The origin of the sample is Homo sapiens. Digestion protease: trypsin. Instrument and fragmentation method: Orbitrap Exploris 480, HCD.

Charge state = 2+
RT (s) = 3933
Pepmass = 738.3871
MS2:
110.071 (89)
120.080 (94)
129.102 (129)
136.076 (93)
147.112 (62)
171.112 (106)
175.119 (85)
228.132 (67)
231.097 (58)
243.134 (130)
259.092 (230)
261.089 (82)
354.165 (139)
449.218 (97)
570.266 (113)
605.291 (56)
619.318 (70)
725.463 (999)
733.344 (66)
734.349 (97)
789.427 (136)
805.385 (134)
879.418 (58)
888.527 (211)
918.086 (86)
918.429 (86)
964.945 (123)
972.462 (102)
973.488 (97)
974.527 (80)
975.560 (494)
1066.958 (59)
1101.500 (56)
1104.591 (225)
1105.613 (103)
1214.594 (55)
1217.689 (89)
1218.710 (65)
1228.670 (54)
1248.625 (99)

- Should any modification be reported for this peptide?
  No modification to report.

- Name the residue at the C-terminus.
  It is arginine (R).

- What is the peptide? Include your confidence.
  EELESYPLGAIVR (high, 99%)

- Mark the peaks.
  175.12 y1, 725.46 y7, 888.53 y8, 975.56 y9, 1104.59 y10, 1217.69 y11, 259.09 b2, 354.17 b3-H2O, 231.10 a2, 171.11 internal LG, 243.13 internal EL, 136.08 immonium Y

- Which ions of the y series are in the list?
  y1, y7, y8, y9, y10 and y11.

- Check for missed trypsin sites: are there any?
  Missed cleavages: none.

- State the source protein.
  Epidermal growth factor receptor kinase substrate 8-like protein 1 (EPS8L1, Q8TE68), residues 94 to 106.